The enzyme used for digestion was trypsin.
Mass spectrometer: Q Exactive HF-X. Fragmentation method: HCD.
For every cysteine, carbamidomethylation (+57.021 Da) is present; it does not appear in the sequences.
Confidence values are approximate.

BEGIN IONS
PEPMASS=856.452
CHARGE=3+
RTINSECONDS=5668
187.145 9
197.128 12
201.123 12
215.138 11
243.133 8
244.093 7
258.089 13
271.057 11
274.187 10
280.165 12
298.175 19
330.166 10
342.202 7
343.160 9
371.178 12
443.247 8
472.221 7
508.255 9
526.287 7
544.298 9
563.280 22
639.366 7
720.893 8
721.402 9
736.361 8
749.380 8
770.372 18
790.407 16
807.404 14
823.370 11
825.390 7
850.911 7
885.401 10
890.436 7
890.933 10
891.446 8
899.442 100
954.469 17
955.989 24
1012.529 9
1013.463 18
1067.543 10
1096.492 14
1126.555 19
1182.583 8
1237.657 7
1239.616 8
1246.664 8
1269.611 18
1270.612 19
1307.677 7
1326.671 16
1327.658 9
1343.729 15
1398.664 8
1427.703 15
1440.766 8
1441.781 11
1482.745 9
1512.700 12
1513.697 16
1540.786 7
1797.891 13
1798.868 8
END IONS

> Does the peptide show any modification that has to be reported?
No modifications to list.

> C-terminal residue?
The residue is arginine (R).

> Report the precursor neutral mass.
A neutral mass of 2566.334 Da follows from (m/z − 1.00728) × 3.

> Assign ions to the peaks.
187.145: a2 | 197.128: b2-H2O | 201.123: int TV | 215.138: b2 | 243.133: int EL | 244.093: int QD | 258.089: int PC | 274.187: y2 | 298.175: b3-H2O | 330.166: int TVE | 342.202: int VEL | 443.247: int TVEL | 472.221: int PCLT | 526.287: b5-H2O | 544.298: b5 | 639.366: b6-H2O | 770.372: y6 | 850.911: y14++ | 885.401: y7 | 890.436: y15-H2O++ | 890.933: y15-NH3++ | 899.442: y15++ | 955.989: y16++ | 1012.529: y17++ | 1013.463: y8 | 1126.555: y9 | 1239.616: y10 | 1326.671: y11 | 1427.703: y12 | 1441.781: b13 | 1540.786: y13 | 1797.891: y15

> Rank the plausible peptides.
{"LTTVELLPCLTSLLQDHETEVR": "99%"}

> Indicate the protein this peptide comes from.
Protein phosphatase 2A regulatory subunit (Esi_0029_0111, D7FVD3), residues 279 to 300.

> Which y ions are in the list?
y2, y6, y7, y8, y9, y10, y11, y12, y13, y14, y15, y16 and y17.